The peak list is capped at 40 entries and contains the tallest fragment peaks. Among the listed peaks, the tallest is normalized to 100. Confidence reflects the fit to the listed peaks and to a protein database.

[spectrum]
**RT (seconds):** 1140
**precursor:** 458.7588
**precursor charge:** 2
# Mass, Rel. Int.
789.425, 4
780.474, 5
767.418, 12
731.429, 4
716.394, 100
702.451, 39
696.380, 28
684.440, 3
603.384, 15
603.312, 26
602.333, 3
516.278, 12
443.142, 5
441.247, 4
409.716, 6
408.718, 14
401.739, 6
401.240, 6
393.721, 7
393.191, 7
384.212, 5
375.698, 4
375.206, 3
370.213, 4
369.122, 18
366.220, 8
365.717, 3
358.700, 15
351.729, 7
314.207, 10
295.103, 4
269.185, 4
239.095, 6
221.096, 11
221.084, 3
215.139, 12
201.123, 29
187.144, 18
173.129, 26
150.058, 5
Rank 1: TVISGPGTGK
Est. probability: 90%
Modifications: none | Molecular formula: C39H69N11O14 | Monoisotopic mass: 915.5025 Da | Precursor mass error: +0.5 ppm | Intensity explained: 46% | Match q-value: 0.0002 | Protein match: Hematopoietic SH2 domain-containing protein (HSH2D, Q96JZ2) | Residues: 240-249 | Measured neutral mass: 915.503 Da
Identified fragments: 173.129 a2; 201.123 b2; 314.207 b3; 358.700 y8²⁺; 401.240 b4; 441.247 y5-H2O; 516.278 y6; 603.312 y7; 716.394 y8

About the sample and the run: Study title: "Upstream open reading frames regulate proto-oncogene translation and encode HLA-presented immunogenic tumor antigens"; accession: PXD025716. Derived from Homo sapiens. The sample: material: CD34-enriched hematopoietic progenitor cells from mobilized blood; clinical group: benign (no hematological malignancy); extract: HLA class I peptides (W6/32 immunoaffinity); method: nano-LC-MS/MS, Orbitrap Fusion Lumos, CID, positive. Digestion protocol: none (no protease). The method of fragmentation was CID.